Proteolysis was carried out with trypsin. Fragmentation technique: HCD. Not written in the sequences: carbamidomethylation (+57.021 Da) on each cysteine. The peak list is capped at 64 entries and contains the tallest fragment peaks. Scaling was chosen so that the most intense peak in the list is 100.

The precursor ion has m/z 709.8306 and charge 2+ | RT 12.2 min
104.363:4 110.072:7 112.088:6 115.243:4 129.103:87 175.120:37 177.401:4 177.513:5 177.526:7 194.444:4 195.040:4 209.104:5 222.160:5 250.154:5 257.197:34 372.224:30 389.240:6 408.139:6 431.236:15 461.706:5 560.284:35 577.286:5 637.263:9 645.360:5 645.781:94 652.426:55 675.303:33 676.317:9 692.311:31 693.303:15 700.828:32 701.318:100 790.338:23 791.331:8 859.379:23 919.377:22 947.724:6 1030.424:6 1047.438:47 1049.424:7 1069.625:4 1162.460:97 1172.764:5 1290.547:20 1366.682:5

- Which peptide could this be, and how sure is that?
  KKDQEDDEQQR (confident, 99%)

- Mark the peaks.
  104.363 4 unknown
110.072 7 unknown
112.088 6 R-NH3 immonium
115.243 4 unknown
129.103 87 unknown
175.120 37 y1
177.401 4 unknown
177.513 5 unknown
177.526 7 unknown
194.444 4 unknown
195.040 4 unknown
209.104 5 unknown
222.160 5 unknown
250.154 5 unknown
257.197 34 b2
372.224 30 b3
389.240 6 unknown
408.139 6 unknown
431.236 15 y3
461.706 5 unknown
560.284 35 y4
577.286 5 unknown
637.263 9 y10-NH3^2+
645.360 5 unknown
645.781 94 y10^2+
652.426 55 unknown
675.303 33 y5
676.317 9 unknown
692.311 31 unknown
693.303 15 unknown
700.828 32 precursor-H2O^2+
701.318 100 precursor-NH3^2+
790.338 23 y6
791.331 8 unknown
859.379 23 b7
919.377 22 y7
947.724 6 unknown
1030.424 6 unknown
1047.438 47 y8
1049.424 7 unknown
1069.625 4 unknown
1162.460 97 y9
1172.764 5 unknown
1290.547 20 y10
1366.682 5 unknown

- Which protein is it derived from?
  Rab GTPase-binding effector protein 1 (RABEP1, Q15276), residues 318 to 328.

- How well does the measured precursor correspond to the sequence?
  The m/z calculates to 709.8290, so the error is +2.3 ppm.